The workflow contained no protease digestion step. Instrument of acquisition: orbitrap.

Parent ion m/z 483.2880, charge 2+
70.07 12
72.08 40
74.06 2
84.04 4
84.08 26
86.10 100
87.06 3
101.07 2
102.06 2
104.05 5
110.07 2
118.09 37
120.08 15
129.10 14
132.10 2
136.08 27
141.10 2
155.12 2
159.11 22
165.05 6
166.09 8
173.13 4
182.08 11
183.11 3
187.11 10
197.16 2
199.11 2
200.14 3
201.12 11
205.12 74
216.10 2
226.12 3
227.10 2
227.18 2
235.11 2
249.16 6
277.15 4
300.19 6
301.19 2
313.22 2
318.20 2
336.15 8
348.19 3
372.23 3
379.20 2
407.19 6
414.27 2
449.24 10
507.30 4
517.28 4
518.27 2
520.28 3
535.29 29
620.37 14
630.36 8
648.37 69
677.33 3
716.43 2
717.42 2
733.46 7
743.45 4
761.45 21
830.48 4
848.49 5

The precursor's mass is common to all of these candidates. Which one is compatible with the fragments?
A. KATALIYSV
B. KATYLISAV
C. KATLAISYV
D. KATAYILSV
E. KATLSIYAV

Answer D: KATAYILSV.

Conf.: confident, 99%
Fragment ions: 118.09 y1, 205.12 y2, 318.20 y3, 200.14 b2, 301.19 b3, 372.23 b4, 535.29 b5, 648.37 b6, 761.45 b7, 848.49 b8, 187.11 y2-H2O, 300.19 y3-H2O, 183.11 b2-NH3, 517.28 b5-H2O, 630.36 b6-H2O, 743.45 b7-H2O, 830.48 b8-H2O, 507.30 a5, 620.37 a6, 733.46 a7, 173.13 internal-LS-CO, 201.12 internal-LS, 227.18 internal-IL, 235.11 internal-AY, 249.16 internal-YI-CO, 277.15 internal-YI, 336.15 internal-TAY, 348.19 internal-AYI, 407.19 internal-ATAY, 449.24 internal-TAYI, 72.08 immonium V, 74.06 immonium T, 84.08 immonium K-NH3, 86.10 immonium L/I, 136.08 immonium Y